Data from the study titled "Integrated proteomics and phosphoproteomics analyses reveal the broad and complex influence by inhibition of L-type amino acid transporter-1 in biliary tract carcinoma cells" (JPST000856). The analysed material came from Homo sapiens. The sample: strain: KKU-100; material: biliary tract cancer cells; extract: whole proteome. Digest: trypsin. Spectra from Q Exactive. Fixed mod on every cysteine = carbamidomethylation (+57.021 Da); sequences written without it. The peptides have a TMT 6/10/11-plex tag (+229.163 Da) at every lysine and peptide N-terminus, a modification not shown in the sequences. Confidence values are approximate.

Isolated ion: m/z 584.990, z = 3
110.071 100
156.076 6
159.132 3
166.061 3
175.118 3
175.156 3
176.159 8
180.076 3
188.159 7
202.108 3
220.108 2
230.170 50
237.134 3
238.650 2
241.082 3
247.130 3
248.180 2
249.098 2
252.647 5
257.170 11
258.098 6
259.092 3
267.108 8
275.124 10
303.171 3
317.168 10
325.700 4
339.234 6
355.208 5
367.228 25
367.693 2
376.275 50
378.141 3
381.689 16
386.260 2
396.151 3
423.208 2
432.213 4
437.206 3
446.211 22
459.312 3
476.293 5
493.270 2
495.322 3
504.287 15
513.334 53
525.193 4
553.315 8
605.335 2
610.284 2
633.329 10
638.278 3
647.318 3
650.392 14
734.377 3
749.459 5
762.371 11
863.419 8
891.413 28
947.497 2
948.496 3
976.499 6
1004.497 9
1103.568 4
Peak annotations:
376.275 y(1)
513.334 y(2)
257.170 y(2)^2+
650.392 y(3)
325.700 y(3)^2+
749.459 y(4)
367.228 b(1)
504.287 b(2)
252.647 b(2)^2+
633.329 b(3)
317.168 b(3)^2+
762.371 b(4)
381.689 b(4)^2+
891.413 b(5)
446.211 b(5)^2+
1004.497 b(6)
1103.568 b(7)
495.322 y(2)-18
437.206 b(5)-18^2+
339.234 a(1)
476.293 a(2)
605.335 a(3)
734.377 a(4)
863.419 a(5)
976.499 a(6)
237.134 internal VH
241.082 internal EE-18
247.130 internal HH-28
249.098 internal HE-18
259.092 internal EE
267.108 internal HE
275.124 internal HH
378.141 internal HEE-18
396.151 internal HEE
525.193 internal HEEE
110.071 imm H
230.170 intact tag
Top candidate: HHEEEIVHHK
Estimated confidence: secure
PTMs: only the fixed ones | Chemical formula: C72[13C]8H123N21[15N]2O21 | Explained intensity: 85% | Bond coverage: 9 of 9 | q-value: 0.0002 | Source protein: ATPase inhibitor, mitochondrial (ATP5IF1, Q9UII2) | Taxon: Homo sapiens | Residues whose order the peaks leave open: none